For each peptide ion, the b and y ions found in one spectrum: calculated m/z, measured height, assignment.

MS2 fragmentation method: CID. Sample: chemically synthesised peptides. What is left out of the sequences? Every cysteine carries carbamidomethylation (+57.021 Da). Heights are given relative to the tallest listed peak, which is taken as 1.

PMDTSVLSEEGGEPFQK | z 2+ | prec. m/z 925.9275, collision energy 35
275.171 ... 0.020 [y2+]
344.127 ... 0.230 [b3+]
422.240 ... 0.030 [y3+]
445.175 ... 0.150 [b4+]
446.214 ... 0.050 [y8++]
519.293 ... 0.810 [y4+]
532.207 ... 0.050 [b5+]
554.251 ... 0.030 [y10++]
631.276 ... 0.130 [b6+]
648.335 ... 0.060 [y5+]
703.844 ... 0.010 [y13++]
705.357 ... 0.150 [y6+]
744.360 ... 0.240 [b7+]
762.378 ... 0.480 [y7+]
811.881 ... 0.050 [y15++]
831.392 ... 0.080 [b8+]
877.401 ... 0.020 [y16++]
891.421 ... 0.360 [y8+]
960.434 ... 0.070 [b9+]
1020.463 ... 0.320 [y9+]
1089.477 ... 0.200 [b10+]
1107.495 ... 1.000 [y10+]
1146.498 ... 0.060 [b11+]
1203.520 ... 0.070 [b12+]
1220.579 ... 0.760 [y11+]
1319.648 ... 0.140 [y12+]
1332.562 ... 0.460 [b13+]
1406.680 ... 0.110 [y13+]
1429.615 ... 0.040 [b14+]
1507.728 ... 0.070 [y14+]
1576.684 ... 0.050 [b15+]
1622.754 ... 0.080 [y15+]
1704.742 ... 0.060 [b16+]

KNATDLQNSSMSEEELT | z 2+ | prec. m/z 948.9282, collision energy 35
362.192 ... 0.022 [y3+]
415.230 ... 0.034 [b4+]
491.235 ... 0.034 [y4+]
530.257 ... 0.124 [b5+]
595.777 ... 0.011 [b11++]
620.277 ... 0.034 [y5+]
643.341 ... 0.247 [b6+]
703.814 ... 0.034 [b13++]
707.309 ... 0.056 [y6+]
768.336 ... 0.157 [b14++]
771.400 ... 0.348 [b7+]
832.857 ... 0.730 [b15++]
838.350 ... 0.090 [y7+]
885.442 ... 0.292 [b8+]
889.399 ... 1.000 [b16++]
925.382 ... 0.124 [y8+]
972.474 ... 0.202 [b9+]
1012.414 ... 0.079 [y9+]
1059.506 ... 0.146 [b10+]
1126.457 ... 0.157 [y10+]
1190.547 ... 0.337 [b11+]
1254.515 ... 0.146 [y11+]
1277.579 ... 0.101 [b12+]
1367.599 ... 0.079 [y12+]
1406.622 ... 0.169 [b13+]
1482.626 ... 0.034 [y13+]
1535.664 ... 0.135 [b14+]
1583.674 ... 0.022 [y14+]
1654.711 ... 0.011 [y15+]
1664.707 ... 0.079 [b15+]

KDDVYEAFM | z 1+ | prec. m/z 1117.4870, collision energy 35
359.156 ... 0.010 [b3+]
458.225 ... 0.040 [b4+]
621.288 ... 0.100 [b5+]
660.270 ... 0.020 [y5+]
750.330 ... 0.240 [b6+]
759.338 ... 0.020 [y6+]
821.368 ... 0.500 [b7+]
968.436 ... 1.000 [b8+]

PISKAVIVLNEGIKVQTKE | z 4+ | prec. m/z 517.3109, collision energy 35
451.769 ... 0.400 [y8++]
497.308 ... 0.400 [b5+]
505.262 ... 0.200 [y4+]
573.312 ... 0.400 [y10++]
619.367 ... 0.600 [y17+++]
629.854 ... 0.600 [y11++]
657.061 ... 0.400 [y18+++]
679.388 ... 1.000 [y12++]
735.930 ... 0.400 [y13++]

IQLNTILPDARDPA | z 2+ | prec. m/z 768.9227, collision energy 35
242.150 ... 0.040 [b2+]
302.135 ... 0.020 [y3+]
355.234 ... 0.040 [b3+]
458.236 ... 0.050 [y4+]
469.277 ... 0.030 [b4+]
529.273 ... 0.110 [y5+]
570.325 ... 0.070 [b5+]
618.359 ... 0.020 [b11++]
644.300 ... 0.040 [y6+]
648.351 ... 0.110 [y12++]
675.872 ... 0.050 [b12++]
683.409 ... 0.200 [b6+]
712.381 ... 0.080 [y13++]
724.399 ... 0.220 [b13++]
741.353 ... 1.000 [y7+]
796.493 ... 0.150 [b7+]
854.437 ... 0.580 [y8+]
893.545 ... 0.020 [b8+]
967.521 ... 0.140 [y9+]
1008.572 ... 0.040 [b9+]
1068.568 ... 0.090 [y10+]
1079.609 ... 0.030 [b10+]
1182.611 ... 0.070 [y11+]
1235.711 ... 0.040 [b11+]
1295.695 ... 0.150 [y12+]
1350.738 ... 0.100 [b12+]

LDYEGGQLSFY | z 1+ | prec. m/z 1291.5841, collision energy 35
521.224 ... 0.040 [b4+]
529.266 ... 0.010 [y4+]
578.246 ... 0.020 [b5+]
635.267 ... 0.020 [b6+]
657.324 ... 0.030 [y5+]
714.346 ... 0.020 [y6+]
763.326 ... 0.340 [b7+]
771.367 ... 0.070 [y7+]
876.410 ... 0.510 [b8+]
900.410 ... 0.080 [y8+]
963.442 ... 0.390 [b9+]
1063.473 ... 0.120 [y9+]
1110.510 ... 1.000 [b10+]

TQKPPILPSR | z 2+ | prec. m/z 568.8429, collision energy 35
230.114 ... 0.180 [b2+]
341.716 ... 0.030 [y6++]
358.208 ... 0.050 [b3+]
359.204 ... 0.050 [y3+]
390.242 ... 0.110 [y7++]
454.290 ... 0.220 [y8++]
455.261 ... 0.020 [b4+]
472.288 ... 0.030 [y4+]
552.314 ... 0.020 [b5+]
665.398 ... 0.020 [b6+]
682.425 ... 0.050 [y6+]
778.482 ... 0.040 [b7+]
779.477 ... 1.000 [y7+]
907.572 ... 0.080 [y8+]

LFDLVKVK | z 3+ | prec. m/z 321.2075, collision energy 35
147.113 ... 0.040 [y1+]
246.181 ... 0.040 [y2+]
261.160 ... 0.110 [b2+]
293.718 ... 0.230 [y5++]
351.231 ... 0.920 [y6++]
374.276 ... 0.130 [y3+]
376.187 ... 0.100 [b3+]
424.766 ... 1.000 [y7++]
473.345 ... 0.150 [y4+]
489.271 ... 0.040 [b4+]
586.429 ... 0.130 [y5+]
588.339 ... 0.010 [b5+]

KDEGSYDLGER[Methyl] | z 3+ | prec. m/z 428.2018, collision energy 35
189.135 ... 0.050 [y1+]
215.600 ... 0.010 [b4++]
244.645 ... 0.140 [y4++]
302.158 ... 0.090 [y5++]
318.177 ... 0.170 [y2+]
340.648 ... 0.310 [b6++]
373.172 ... 0.020 [b3+]
375.199 ... 1.000 [y3+]
383.690 ... 0.030 [y6++]
398.161 ... 0.220 [b7++]
454.703 ... 0.810 [b8++]
483.214 ... 0.080 [b9++]
488.283 ... 0.130 [y4+]
517.225 ... 0.070 [b5+]
547.735 ... 0.010 [b10++]
577.752 ... 0.020 [y10++]
603.310 ... 0.070 [y5+]
680.289 ... 0.070 [b6+]
795.316 ... 0.280 [b7+]

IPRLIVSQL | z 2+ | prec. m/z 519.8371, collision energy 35
260.160 ... 0.100 [y2+]
297.210 ... 0.020 [b5++]
347.193 ... 0.310 [y3+]
367.245 ... 0.060 [b3+]
390.261 ... 0.040 [b7++]
446.261 ... 0.200 [y4+]
454.290 ... 1.000 [b8++]
463.295 ... 0.200 [y8++]
480.329 ... 0.050 [b4+]
593.413 ... 0.340 [b5+]
672.429 ... 0.030 [y6+]
692.482 ... 0.870 [b6+]
779.514 ... 0.200 [b7+]
828.530 ... 0.040 [y7+]
907.572 ... 0.150 [b8+]
925.583 ... 0.050 [y8+]

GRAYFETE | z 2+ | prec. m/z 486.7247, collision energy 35
148.060 ... 0.230 [y1+]
214.130 ... 0.040 [b2+]
249.108 ... 0.730 [y2+]
362.674 ... 0.010 [b6++]
378.151 ... 0.120 [y3+]
413.198 ... 0.300 [b7++]
448.230 ... 0.200 [b4+]
458.214 ... 0.770 [y7++]
525.219 ... 0.130 [y4+]
595.299 ... 0.240 [b5+]
688.282 ... 0.020 [y5+]
724.341 ... 1.000 [b6+]
759.320 ... 0.050 [y6+]
825.389 ... 0.980 [b7+]